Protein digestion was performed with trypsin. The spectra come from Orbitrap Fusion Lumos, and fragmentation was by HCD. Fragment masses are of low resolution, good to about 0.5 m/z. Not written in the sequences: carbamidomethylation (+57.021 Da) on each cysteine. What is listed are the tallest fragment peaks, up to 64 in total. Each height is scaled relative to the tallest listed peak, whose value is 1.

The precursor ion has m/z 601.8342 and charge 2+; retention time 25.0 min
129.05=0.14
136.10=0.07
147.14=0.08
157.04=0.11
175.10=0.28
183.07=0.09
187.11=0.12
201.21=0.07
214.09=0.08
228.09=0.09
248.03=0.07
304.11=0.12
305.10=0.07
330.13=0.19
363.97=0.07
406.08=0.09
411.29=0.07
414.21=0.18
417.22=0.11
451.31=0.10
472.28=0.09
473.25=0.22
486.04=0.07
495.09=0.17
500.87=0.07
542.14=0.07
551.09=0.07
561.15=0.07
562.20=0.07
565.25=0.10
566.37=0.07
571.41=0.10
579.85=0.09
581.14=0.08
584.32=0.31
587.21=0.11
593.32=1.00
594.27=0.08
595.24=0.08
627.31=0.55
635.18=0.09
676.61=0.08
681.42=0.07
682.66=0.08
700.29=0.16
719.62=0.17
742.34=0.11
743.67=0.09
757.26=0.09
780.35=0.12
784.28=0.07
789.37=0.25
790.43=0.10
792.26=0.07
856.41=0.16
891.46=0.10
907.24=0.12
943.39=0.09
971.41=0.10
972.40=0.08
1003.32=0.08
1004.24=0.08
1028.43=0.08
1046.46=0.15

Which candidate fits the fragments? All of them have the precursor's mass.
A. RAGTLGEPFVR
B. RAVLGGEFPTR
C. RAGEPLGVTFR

The answer is RAGEPLGVTFR, option C.

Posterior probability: 98%
Explained peaks: 175.10 (y1), 789.37 (y7), 414.21 (b4), 1046.46 (y10), 129.05 (a1), 780.35 (b8), 304.11 (y2-H2O), 157.04 (y1-H2O), 790.43 (y7+i), 228.09 (b2), 562.20 (y5-NH3), 681.42 (b7), 561.15 (y5-H2O)